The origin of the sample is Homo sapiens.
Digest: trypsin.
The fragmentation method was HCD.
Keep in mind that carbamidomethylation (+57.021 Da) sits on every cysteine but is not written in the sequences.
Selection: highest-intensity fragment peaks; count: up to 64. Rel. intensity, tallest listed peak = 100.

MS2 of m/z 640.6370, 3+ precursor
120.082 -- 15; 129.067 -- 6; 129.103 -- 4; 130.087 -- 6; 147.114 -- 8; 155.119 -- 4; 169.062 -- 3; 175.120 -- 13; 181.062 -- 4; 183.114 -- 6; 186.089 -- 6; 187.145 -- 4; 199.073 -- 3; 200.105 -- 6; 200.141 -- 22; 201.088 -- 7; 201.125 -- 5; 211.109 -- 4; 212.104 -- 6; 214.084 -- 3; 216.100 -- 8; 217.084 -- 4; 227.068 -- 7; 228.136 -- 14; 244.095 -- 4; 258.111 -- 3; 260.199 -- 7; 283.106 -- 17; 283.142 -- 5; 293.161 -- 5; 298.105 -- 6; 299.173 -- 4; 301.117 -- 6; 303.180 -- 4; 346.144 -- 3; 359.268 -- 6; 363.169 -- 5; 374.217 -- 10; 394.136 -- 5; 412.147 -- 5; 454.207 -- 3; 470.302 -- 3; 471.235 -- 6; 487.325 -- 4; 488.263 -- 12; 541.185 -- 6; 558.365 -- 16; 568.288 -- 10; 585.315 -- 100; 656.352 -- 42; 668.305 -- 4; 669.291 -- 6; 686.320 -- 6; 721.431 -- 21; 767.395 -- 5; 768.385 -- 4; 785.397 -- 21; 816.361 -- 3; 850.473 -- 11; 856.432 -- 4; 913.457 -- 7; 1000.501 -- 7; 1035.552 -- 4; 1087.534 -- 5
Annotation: 175.120 y1 +R; 303.180 y2 +Q; 374.217 y3 +A; 488.263 y4 +N; 585.315 y5 +P; 293.161 y5++; 656.352 y6 +A; 785.397 y7 +Q[+0.9840]; 856.432 y8 +A; 913.457 y9 +G; 1000.501 y10 +S; 1087.534 y11 +S; 228.136 b2 +NL; 686.320 b6; 471.235 y4-NH3; 568.288 y5-NH3; 211.109 b2-NH3; 668.305 b6-H2O; 669.291 b6-NH3; 816.361 b7-NH3; 200.141 a2; 129.067 GA internal; 186.089 NA internal; 199.073 TD-H2O internal; 200.105 AQ internal; 201.088 AQ[+0.9840] internal; 212.104 PN internal; 216.100 NT internal; 217.084 TD internal; 244.095 DQ internal; 258.111 GAQ[+0.9840] internal; 283.142 APN internal; 363.169 QFS internal; 120.082 imm(F)
Plausible peptides: {"NLNTDQFSSGAQ[+0.9840]APNAQR": "99%"}
Modified residues: deamidation on Q12
Elemental formula: C78H122N26O31
Precursor mass error: +6.4 ppm
Explained intensity: 67%
Protein: Grainyhead-like protein 1 homolog (GRHL1, Q9NZI5)
Protein positions: 189-206
Species: Homo sapiens